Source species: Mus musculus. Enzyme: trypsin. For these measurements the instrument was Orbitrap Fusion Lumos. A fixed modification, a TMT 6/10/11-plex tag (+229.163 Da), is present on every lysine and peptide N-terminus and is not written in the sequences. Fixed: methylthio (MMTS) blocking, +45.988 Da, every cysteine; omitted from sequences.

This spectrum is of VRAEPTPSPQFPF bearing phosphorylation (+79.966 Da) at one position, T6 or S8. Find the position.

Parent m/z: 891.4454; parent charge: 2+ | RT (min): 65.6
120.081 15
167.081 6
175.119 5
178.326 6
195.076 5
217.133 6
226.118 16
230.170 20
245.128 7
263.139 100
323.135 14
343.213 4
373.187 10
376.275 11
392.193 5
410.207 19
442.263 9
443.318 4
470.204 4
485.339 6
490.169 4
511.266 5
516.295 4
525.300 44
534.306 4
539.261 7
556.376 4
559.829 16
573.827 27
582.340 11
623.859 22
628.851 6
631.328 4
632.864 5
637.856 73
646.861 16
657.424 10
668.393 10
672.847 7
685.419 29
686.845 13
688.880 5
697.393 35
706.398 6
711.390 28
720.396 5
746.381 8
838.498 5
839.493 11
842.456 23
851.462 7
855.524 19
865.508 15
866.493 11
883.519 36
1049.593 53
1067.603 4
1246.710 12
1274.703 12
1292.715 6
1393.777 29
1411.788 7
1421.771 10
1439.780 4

The modification sits at S8, so the peptide is VRAEPTPS(ph)PQFPF. Judged by b6²⁺ at 442.263 and b6 at 883.519, the fit is to S8 and not to T6.

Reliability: 99%
Marked peaks:
y2: 263.139
b10-H3PO4²⁺: 637.856
b8-H3PO4: 1049.593
b8-H3PO4²⁺: 525.300
b6: 883.519
b4: 685.419
b11-H3PO4²⁺: 711.390
b9-H3PO4²⁺: 573.827
p-H3PO4²⁺: 842.456
intact tag: 230.170
a6: 855.524
y3: 410.207
internal PQ: 226.118
b6-H2O: 865.508
F immonium: 120.081
b10²⁺: 686.845
b10-H3PO4: 1274.703
b6-NH3: 866.493
b11-H3PO4: 1421.771
a4: 657.424
b4-NH3: 668.393
internal PQF: 373.187
b6²⁺: 442.263
y2-H2O: 245.128
b2: 485.339
b3: 556.376
internal PS(ph)PQ: 490.169